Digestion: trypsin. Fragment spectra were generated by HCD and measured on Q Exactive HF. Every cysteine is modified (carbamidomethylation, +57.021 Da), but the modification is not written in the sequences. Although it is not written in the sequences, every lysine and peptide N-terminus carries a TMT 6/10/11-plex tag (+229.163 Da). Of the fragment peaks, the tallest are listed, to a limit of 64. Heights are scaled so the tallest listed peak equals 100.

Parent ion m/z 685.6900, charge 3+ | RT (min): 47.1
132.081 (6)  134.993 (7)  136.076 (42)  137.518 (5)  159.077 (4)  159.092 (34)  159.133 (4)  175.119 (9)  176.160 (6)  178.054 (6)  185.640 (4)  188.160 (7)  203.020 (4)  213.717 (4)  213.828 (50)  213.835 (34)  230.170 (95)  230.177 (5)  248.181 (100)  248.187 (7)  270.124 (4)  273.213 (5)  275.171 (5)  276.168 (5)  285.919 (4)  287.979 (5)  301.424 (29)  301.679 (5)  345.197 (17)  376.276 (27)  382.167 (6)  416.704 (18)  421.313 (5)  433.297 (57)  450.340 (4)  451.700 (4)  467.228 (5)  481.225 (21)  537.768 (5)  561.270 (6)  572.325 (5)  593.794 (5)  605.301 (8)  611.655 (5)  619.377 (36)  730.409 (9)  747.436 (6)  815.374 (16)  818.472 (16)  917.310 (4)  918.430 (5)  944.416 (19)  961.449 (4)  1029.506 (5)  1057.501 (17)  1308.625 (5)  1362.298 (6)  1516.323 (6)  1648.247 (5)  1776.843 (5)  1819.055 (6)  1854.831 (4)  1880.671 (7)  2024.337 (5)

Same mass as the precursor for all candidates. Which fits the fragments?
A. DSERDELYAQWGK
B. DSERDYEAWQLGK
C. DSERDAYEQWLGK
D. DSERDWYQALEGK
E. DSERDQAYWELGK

Best fit: A

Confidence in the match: secure, 99%
Ion assignments:
| m/z | ion |
|---|---|
| 376.276 | y1+ |
| 433.297 | y2+ |
| 619.377 | y3+ |
| 747.436 | y4+ |
| 818.472 | y5+ |
| 345.197 | b1+ |
| 561.270 | b3+ |
| 416.704 | b5++ |
| 961.449 | b6+ |
| 481.225 | b6++ |
| 537.768 | b7++ |
| 1308.625 | b9+ |
| 301.679 | y3-NH3++ |
| 730.409 | y4-NH3+ |
| 815.374 | b5-NH3+ |
| 944.416 | b6-NH3+ |
| 1057.501 | b7-NH3+ |
| 136.076 | Y immonium |
| 159.092 | W immonium |
| 230.170 | intact tag |